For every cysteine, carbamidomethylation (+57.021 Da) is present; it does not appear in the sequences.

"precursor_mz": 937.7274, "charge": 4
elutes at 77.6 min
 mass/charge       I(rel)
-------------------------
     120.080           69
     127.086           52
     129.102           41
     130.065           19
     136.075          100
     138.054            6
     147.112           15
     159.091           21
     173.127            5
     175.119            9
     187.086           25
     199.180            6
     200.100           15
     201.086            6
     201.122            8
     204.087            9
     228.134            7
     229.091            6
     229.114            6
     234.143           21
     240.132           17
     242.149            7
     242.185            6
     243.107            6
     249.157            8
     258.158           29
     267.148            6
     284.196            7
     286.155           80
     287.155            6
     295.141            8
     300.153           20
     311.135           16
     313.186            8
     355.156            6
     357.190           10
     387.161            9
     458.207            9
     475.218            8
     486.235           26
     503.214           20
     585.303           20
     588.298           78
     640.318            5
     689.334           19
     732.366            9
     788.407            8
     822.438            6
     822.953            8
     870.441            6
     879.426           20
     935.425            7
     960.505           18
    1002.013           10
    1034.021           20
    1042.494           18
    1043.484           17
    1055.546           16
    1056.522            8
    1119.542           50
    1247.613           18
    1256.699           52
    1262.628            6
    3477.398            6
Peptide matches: {"VWAEVFFYLAQNNVM(+15.99)FEGILLKPSM(+15.99)VTPGAESK": "99%"}
Modified residues: oxidation on M15 and oxidation on M25 | Mass error: +2.0 ppm | Explained intensity: 71% | Bond coverage: 17 of 32 | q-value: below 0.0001 | Residues whose order the peaks leave open: V1-W2, L9-V14, F16-E17, G18-L21, P23-M25, P28-E31
Assigned peaks: 147.112 [y1 +K], 234.143 [y2 +S], 588.298 [y6], 689.334 [y7 +T], 788.407 [y8 +V], 1119.542 [y11 +PSM(+15.99)], 1247.613 [y12 +K], 822.438 [y16++], 960.505 [y18++ +FE], 1034.021 [y19++ +M(+15.99)], 286.155 [b2 +VW], 357.190 [b3 +A], 486.235 [b4 +E], 585.303 [b5 +V], 732.366 [b6 +F], 879.426 [b7 +F], 1042.494 [b8 +Y], 129.102 [y1-H2O], 258.158 [a2], 173.127 [VT-CO internal], 200.100 [AQ internal], 201.086 [AE internal], 201.122 [VT internal], 229.091 [NN internal], 229.114 [EV internal], 242.185 [LK internal], 243.107 [QN internal], 267.148 [FF-CO internal], 284.196 [GIL internal], 295.141 [FF internal], 300.153 [AEV internal], 311.135 [FY internal], 313.186 [LAQ internal], 355.156 [PGAE internal], 387.161 [WAE internal], 458.207 [FFY internal], 120.080 [F immonium], 136.075 [Y immonium], 159.091 [W immonium]

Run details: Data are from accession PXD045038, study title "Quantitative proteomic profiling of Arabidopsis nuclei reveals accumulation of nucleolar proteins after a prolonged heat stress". Origin (species): Arabidopsis thaliana. Experimental condition: strain: Col-0; material: seedling nuclei; time: 15-day-old seedlings; medium: MS medium with 1% sucrose; extract: nuclear protein extract. Cleavage enzyme: trypsin. The measurements were made on Q Exactive Plus.